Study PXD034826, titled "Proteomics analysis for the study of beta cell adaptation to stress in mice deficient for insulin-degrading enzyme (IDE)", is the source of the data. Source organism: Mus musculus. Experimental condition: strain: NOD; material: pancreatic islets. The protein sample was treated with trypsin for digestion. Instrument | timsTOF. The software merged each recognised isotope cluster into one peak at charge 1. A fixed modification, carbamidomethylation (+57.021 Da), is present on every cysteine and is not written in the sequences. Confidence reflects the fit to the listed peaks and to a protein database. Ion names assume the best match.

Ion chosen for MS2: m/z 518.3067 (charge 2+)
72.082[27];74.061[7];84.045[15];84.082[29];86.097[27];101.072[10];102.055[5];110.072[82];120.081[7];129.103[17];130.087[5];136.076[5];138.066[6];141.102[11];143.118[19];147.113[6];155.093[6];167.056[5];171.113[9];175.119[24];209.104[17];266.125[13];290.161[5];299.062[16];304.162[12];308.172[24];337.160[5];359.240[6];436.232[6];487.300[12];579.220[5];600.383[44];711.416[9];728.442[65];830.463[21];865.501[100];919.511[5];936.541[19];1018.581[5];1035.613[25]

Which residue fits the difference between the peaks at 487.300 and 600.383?
gap=113.083; residue=leucine or isoleucine (L/I); residue mass=113.084

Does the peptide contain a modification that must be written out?
Negative.

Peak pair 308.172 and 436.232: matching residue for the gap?
Difference 128.060, in line with glutamine (Q) (residue mass 128.059).

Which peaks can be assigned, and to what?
{"y_1 +R": 175.119, "y_3 +AL": 359.240, "y_4 +Q": 487.300, "y_5 +L": 600.383, "y_6 +Q": 728.442, "y_7 +H": 865.501, "y_8 +A": 936.541, "b_2 +VA": 171.113, "b_3 +H": 308.172, "b_4 +Q": 436.232, "y_6-NH3": 711.416, "y_8-NH3": 919.511, "b_3-H2O": 290.161, "a_2": 143.118, "precursor": 1035.613, "internal-AH": 209.104, "internal-HQ": 266.125, "internal-AHQ": 337.160, "imm(V)": 72.082, "imm(Q-NH3)": 84.045, "imm(L/I)": 86.097, "imm(Q)": 101.072, "imm(H)": 110.072}

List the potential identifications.
VAHQLQALR
Assignment confidence: 99%

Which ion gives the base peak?
Assignment for m/z 865.501: y_7, i.e. the last 7 residues (HQLQALR), charge 1+.